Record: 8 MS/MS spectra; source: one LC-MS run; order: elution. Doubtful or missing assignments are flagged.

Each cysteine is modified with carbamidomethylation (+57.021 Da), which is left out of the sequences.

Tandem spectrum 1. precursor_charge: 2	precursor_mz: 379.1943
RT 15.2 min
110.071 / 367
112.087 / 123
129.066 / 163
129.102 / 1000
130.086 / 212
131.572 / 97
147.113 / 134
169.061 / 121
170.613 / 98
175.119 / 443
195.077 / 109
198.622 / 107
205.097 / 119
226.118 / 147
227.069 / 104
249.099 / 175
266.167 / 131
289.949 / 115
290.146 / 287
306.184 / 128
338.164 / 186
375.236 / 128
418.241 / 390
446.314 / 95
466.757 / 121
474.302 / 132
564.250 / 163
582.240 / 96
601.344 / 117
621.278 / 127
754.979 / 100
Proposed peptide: unknown
Measured neutral mass: 756.374 Da

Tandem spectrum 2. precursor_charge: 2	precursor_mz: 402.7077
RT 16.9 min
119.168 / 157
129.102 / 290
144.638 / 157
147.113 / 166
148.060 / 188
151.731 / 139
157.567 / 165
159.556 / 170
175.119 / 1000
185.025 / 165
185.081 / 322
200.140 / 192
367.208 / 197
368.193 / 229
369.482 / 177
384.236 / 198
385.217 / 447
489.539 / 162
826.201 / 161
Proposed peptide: unassigned
Measured neutral mass: 803.401 Da

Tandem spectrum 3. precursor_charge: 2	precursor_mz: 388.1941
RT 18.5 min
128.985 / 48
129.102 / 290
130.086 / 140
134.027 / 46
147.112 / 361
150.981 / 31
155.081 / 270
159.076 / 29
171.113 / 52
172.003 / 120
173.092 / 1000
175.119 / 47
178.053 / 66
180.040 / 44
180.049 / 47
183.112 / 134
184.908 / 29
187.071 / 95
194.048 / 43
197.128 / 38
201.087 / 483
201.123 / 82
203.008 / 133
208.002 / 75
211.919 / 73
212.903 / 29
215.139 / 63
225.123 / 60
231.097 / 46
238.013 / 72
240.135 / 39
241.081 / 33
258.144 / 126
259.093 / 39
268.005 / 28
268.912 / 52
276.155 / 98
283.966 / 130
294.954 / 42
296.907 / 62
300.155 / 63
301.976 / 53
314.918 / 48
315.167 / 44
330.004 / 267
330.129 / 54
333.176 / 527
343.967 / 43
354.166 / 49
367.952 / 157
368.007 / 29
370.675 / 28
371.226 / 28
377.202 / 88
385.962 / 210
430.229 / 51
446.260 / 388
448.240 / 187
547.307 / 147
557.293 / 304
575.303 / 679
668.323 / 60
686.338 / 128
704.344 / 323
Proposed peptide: AEELGEK
How sure: strong
Molecular formula: C32H54N8O14
Measured neutral mass: 774.374 Da
Ion assignments:
y1 147.112
y2 276.155
y3 333.176
y4 446.260
y5 575.303
y6 704.344
b2 201.087
b3 330.129
y1-H2O 129.102
y1-NH3 130.086
y2-H2O 258.144
y3-H2O 315.167
y5-H2O 557.293
y6-H2O 686.338
a2 173.092
internal GE-CO 159.076
internal LG 171.113
internal GE 187.071
internal EE-CO 231.097
internal EE-H2O 241.081
internal EE 259.093
internal ELG 300.155

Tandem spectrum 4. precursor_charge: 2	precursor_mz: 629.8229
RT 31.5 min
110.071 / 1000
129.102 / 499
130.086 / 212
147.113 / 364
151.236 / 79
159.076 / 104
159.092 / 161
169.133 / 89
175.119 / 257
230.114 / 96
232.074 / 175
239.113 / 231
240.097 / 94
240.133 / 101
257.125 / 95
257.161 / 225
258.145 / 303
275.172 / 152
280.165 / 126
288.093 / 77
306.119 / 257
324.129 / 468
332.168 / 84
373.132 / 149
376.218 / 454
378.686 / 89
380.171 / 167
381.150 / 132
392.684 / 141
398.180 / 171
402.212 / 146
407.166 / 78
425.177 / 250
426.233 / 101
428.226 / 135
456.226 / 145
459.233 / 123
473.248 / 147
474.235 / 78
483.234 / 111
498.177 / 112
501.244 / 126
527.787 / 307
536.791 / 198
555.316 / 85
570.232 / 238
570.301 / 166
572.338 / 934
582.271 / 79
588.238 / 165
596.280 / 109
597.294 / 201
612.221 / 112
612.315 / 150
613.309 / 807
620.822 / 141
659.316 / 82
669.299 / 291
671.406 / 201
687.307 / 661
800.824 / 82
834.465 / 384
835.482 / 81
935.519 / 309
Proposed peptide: GEHTYVPVTQK
How sure: very strong
Molecular formula: C56H87N15O18
Measured neutral mass: 1257.631 Da
Ion assignments:
y1 147.113
y2 275.172
y3 376.218
y5 572.338
y6 671.406
y7 834.465
y8 935.519
y9^2 536.791
b3 324.129
b4 425.177
b5 588.238
b6 687.307
b7^2 392.684
y1-H2O 129.102
y1-NH3 130.086
y2-H2O 257.161
y2-NH3 258.145
y5-NH3 555.316
y9-H2O^2 527.787
b3-H2O 306.119
b4-H2O 407.166
b5-H2O 570.232
b6-H2O 669.299
a2 159.076
a6 659.316
precursor-H2O^2 620.822
internal TQ 230.114
internal HT 239.113
internal PVTQ 426.233
internal HTYV 501.244
imm H 110.071

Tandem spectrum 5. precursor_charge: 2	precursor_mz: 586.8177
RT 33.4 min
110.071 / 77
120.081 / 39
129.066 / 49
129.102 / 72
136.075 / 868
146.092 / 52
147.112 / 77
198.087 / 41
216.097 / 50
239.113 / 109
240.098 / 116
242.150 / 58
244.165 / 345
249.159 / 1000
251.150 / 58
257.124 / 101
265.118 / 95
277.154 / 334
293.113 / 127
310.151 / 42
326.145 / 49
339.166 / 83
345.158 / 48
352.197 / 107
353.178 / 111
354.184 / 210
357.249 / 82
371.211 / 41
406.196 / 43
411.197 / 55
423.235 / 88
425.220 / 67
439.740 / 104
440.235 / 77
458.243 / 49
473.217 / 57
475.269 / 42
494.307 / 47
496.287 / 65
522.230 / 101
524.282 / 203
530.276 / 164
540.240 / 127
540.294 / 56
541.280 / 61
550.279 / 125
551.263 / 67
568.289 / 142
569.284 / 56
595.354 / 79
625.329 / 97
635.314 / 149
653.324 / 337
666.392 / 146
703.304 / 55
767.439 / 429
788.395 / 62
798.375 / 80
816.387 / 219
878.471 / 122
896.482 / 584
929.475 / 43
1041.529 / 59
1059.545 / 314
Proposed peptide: not identified
Measured neutral mass: 1171.621 Da
A peptide near this m/z would explain some peaks: IYQTATHLPK, charge 2, m/z 586.33; its peaks: y1 147.112, y2 244.165, b2 277.154, y3 357.249, y4 494.307, y5 595.354, y6 666.392, y7 767.439

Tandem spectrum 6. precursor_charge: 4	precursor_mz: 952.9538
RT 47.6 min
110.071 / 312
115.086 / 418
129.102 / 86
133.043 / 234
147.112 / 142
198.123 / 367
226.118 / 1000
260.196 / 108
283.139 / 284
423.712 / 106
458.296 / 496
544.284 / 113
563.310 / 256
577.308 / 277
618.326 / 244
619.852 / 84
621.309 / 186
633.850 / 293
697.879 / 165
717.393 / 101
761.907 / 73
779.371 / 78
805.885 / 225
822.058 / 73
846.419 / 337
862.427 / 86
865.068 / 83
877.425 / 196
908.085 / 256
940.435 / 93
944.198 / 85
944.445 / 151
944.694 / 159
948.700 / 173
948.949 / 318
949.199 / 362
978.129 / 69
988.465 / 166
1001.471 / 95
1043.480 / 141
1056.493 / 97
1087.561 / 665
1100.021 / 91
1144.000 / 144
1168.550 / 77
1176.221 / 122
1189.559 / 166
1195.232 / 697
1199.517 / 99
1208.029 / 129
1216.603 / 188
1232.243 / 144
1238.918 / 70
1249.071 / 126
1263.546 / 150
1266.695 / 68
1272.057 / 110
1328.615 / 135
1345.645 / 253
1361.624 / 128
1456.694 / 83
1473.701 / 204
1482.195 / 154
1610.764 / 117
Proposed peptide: unidentified
Measured neutral mass: 3807.786 Da

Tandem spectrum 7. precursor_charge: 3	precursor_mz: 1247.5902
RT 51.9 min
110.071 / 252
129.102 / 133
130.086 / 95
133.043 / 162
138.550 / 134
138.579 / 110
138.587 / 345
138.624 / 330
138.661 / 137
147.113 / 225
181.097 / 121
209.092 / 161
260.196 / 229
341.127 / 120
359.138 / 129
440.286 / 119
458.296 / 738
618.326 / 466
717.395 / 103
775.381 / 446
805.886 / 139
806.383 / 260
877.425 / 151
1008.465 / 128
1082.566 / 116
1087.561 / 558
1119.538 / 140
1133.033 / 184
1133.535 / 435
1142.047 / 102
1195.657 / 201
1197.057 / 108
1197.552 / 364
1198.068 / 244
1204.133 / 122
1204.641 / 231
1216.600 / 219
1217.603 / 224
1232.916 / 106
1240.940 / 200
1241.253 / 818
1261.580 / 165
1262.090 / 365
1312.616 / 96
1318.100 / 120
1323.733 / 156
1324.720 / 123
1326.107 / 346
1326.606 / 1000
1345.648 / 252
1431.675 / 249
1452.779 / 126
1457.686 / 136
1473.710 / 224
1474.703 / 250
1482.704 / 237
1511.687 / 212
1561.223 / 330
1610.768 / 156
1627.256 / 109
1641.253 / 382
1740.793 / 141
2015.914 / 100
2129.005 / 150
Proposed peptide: no peptide assigned
Measured neutral mass: 3739.749 Da

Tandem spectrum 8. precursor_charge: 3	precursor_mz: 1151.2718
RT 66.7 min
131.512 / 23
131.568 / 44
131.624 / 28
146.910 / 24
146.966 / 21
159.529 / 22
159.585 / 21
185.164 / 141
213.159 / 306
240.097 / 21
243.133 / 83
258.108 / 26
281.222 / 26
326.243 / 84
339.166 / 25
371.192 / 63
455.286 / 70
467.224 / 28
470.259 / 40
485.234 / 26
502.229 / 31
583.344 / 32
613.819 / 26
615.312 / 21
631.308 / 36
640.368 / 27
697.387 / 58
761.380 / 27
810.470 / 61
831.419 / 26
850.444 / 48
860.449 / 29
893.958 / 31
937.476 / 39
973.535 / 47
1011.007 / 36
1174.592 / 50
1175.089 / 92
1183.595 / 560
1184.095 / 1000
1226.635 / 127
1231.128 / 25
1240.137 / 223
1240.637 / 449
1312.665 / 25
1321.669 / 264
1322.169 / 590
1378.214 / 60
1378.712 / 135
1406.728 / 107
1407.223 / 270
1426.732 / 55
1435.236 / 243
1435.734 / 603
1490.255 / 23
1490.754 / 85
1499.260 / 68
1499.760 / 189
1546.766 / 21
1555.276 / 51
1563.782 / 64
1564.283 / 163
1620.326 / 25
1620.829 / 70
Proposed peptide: not identified
Measured neutral mass: 3450.794 Da

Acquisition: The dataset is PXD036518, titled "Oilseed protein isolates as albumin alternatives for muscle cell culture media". Alkaline extraction (pH 12.5), acid precipitation (pH 4.5), resolubilization at pH 7.2, 3 kDa ultrafiltration; DTT/IAA, S-trap trypsin digestion; nanoLC C18 100-min gradient, Orbitrap Exploris 480 DDA. Sample conditions: organism: Brassica napus; material: rapeseed protein isolate; extract: alkaline extraction, acid precipitation, soluble at pH 7.2, ultrafiltration 3 kDa. Proteolysis was carried out with trypsin. Fragment spectra were generated by HCD and measured on Orbitrap Exploris 480.